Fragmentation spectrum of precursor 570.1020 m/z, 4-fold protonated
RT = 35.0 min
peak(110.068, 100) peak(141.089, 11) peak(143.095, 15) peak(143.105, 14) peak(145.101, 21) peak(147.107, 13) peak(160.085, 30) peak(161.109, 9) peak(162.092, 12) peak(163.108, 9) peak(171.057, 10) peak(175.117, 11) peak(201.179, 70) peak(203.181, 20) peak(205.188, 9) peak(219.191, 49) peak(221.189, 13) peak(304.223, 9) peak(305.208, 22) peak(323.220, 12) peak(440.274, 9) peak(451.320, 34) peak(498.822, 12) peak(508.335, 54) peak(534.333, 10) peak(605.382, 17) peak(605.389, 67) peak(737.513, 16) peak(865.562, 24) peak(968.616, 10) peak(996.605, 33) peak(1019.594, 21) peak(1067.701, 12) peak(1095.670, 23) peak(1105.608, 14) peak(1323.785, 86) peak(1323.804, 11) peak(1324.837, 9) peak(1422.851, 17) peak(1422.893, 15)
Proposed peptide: [iTRAQ8plex]-K[iTRAQ8plex]QMVIDVLHPGK[iTRAQ8plex]
Conf.: 99%
Other possibilities: n/a
Modified residues: an iTRAQ 8-plex tag on the N-terminus, an iTRAQ 8-plex tag on K1 and an iTRAQ 8-plex tag on K12
Monoisotopic mass: 2276.3807 Da
Intensity explained: 49%
Bond coverage: 9 of 11
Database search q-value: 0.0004
Order taken from the database: I5-D6, L8-H9
Peak assignments:
peak(110.068, 100) [imm. H] peak(141.089, 11) [?] peak(143.095, 15) [?] peak(143.105, 14) [?] peak(145.101, 21) [?] peak(147.107, 13) [?] peak(160.085, 30) [?] peak(161.109, 9) [?] peak(162.092, 12) [?] peak(163.108, 9) [?] peak(171.057, 10) [?] peak(175.117, 11) [?] peak(201.179, 70) [?] peak(203.181, 20) [?] peak(205.188, 9) [?] peak(219.191, 49) [?] peak(221.189, 13) [?] peak(304.223, 9) [?] peak(305.208, 22) [?] peak(323.220, 12) [?] peak(440.274, 9) [?] peak(451.320, 34) [y1] peak(498.822, 12) [?] peak(508.335, 54) [y2] peak(534.333, 10) [?] peak(605.382, 17) [?] peak(605.389, 67) [y3] peak(737.513, 16) [b1] peak(865.562, 24) [b2] peak(968.616, 10) [a3] peak(996.605, 33) [b3] peak(1019.594, 21) [?] peak(1067.701, 12) [?] peak(1095.670, 23) [b4] peak(1105.608, 14) [?] peak(1323.785, 86) [b6] peak(1323.804, 11) [?] peak(1324.837, 9) [?] peak(1422.851, 17) [b7] peak(1422.893, 15) [?]

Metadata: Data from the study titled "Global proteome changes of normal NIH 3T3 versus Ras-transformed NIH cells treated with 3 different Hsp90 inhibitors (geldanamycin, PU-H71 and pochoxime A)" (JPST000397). Sample origin: Mus musculus. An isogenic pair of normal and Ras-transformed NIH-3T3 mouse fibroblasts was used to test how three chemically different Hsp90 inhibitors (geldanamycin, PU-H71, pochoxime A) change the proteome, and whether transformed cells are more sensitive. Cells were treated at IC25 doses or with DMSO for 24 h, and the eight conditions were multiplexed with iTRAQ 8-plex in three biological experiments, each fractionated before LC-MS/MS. Sample details: material: cultured fibroblast cells; time: 24 h treatment; medium: DMEM with 10% fetal bovine serum; mixed in run: normal NIH-3T3 and Ras-transformed NIH-3T3 cells treated with vehicle (DMSO), geldanamycin, PU-H71 or pochoxime A. The protease here was trypsin. The instrument in this experiment was TripleTOF 5600.